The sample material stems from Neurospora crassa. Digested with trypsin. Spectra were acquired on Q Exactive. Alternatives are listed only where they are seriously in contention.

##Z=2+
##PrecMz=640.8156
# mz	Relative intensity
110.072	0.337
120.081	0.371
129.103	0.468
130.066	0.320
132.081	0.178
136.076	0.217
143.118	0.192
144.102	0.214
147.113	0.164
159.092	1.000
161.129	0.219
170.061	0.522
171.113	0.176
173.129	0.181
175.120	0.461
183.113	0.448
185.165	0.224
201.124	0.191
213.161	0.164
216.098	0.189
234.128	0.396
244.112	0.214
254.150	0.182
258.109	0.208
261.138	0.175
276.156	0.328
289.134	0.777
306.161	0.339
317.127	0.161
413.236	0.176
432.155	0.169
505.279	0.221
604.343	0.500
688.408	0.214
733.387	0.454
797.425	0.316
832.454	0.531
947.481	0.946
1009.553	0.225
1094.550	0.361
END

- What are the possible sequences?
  {"WFDVESQTLR": "very strong"}

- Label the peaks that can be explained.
  imm F: 120.08
imm W: 159.09
y1: 175.12
a2: 306.16
y5: 604.34
y6: 733.39
y7: 832.45
y8: 947.48
y9: 1094.55

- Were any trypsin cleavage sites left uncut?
  There are none.

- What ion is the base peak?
  At m/z 159.092 the ion is imm W, which denotes the immonium ion of tryptophan.

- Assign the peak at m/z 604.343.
  Ion y5 is the peak at m/z 604.343: the last 5 residues (SQTLR), charge 1+.

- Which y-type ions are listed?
  y1, y5, y6, y7, y8 and y9.